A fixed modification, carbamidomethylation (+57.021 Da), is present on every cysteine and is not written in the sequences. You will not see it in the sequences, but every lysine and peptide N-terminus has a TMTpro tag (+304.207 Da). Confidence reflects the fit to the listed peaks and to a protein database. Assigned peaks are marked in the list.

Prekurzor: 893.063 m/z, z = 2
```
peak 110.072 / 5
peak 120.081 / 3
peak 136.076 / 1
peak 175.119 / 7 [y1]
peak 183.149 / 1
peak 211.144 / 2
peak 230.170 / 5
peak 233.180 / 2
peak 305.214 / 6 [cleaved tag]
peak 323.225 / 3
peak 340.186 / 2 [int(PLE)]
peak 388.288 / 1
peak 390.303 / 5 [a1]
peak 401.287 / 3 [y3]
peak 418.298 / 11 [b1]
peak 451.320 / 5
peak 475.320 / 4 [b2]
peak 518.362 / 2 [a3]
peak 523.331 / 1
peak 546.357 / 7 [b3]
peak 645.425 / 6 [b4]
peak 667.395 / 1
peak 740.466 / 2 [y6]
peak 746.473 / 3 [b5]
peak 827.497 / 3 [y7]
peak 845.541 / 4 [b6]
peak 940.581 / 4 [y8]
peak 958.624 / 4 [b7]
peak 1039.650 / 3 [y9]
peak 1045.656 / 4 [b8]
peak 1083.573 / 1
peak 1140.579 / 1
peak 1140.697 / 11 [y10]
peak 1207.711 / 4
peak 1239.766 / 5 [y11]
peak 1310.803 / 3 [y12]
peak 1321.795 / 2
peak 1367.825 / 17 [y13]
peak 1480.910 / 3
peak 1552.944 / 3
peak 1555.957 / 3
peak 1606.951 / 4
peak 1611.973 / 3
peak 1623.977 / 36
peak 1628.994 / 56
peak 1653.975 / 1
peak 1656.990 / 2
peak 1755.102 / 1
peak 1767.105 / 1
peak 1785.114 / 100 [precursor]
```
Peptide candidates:
* LGAVTVISPLELIR 0.99
Formula: C76[13C]7H146N18[15N]2O22; Calculated mass: 1784.1096 Da; Share of listed intensity explained: 59%; Backbone bonds with an ion: 10 of 13; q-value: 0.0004; Protein: Mitochondrial glutathione transporter SLC25A39 (LOC103064516, A0A9F2NVT6); Organism: Python bivittatus

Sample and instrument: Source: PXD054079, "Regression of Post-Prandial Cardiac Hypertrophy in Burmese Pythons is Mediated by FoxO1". The material is from Python bivittatus. Conditions of this sample: material: heart ventricle tissue; mixed: pooled feeding timepoints (TMT multiplex). The sample was digested using trypsin. MS used: Q Exactive HF-X. Processing: isotope clusters collapsed and converted to charge 1; other peaks left as measured.